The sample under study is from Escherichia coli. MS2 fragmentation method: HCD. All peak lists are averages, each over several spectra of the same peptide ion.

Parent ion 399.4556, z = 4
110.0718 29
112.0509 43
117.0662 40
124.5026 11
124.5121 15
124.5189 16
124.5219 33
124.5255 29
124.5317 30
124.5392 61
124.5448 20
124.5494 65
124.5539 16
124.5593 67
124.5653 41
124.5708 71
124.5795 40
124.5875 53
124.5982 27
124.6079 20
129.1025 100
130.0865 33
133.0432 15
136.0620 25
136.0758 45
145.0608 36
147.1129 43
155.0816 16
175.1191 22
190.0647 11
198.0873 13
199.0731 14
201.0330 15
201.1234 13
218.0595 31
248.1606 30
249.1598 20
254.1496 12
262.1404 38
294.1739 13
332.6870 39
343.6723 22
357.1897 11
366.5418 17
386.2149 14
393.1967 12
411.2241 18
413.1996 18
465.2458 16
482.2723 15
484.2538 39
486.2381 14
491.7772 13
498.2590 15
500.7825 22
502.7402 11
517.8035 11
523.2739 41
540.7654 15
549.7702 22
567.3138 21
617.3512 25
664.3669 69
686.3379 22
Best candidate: GSGC[+57.0215]AQKNKPGVYTK (99%)
PTMs: carbamidomethylation on C4
Explained intensity: 33%
Residues whose order the peaks leave open: G1-S2, A5-Q6, K7-K9, G11-V12
Ions assigned:
110.0718 29 ?
112.0509 43 ?
117.0662 40 a2
124.5026 11 ?
124.5121 15 ?
124.5189 16 ?
124.5219 33 ?
124.5255 29 ?
124.5317 30 ?
124.5392 61 ?
124.5448 20 ?
124.5494 65 ?
124.5539 16 ?
124.5593 67 ?
124.5653 41 ?
124.5708 71 ?
124.5795 40 ?
124.5875 53 ?
124.5982 27 ?
124.6079 20 ?
129.1025 100 y1-H2O
130.0865 33 y1-NH3
133.0432 15 immonium C(cam)
136.0620 25 ?
136.0758 45 immonium Y
145.0608 36 b2
147.1129 43 y1
155.0816 16 ?
175.1191 22 ?
190.0647 11 ?
198.0873 13 ?
199.0731 14 ?
201.0330 15 ?
201.1234 13 ?
218.0595 31 ?
248.1606 30 y2
249.1598 20 ?
254.1496 12 internal PGV
262.1404 38 ?
294.1739 13 ?
332.6870 39 y6++
343.6723 22 ?
357.1897 11 ?
366.5418 17 ?
386.2149 14 ?
393.1967 12 ?
411.2241 18 y3
413.1996 18 ?
465.2458 16 y12+++
482.2723 15 ?
484.2538 39 y13+++
486.2381 14 ?
491.7772 13 ?
498.2590 15 ?
500.7825 22 ?
502.7402 11 ?
517.8035 11 y9++
523.2739 41 ?
540.7654 15 ?
549.7702 22 ?
567.3138 21 y5
617.3512 25 y11++
664.3669 69 y6
686.3379 22 ?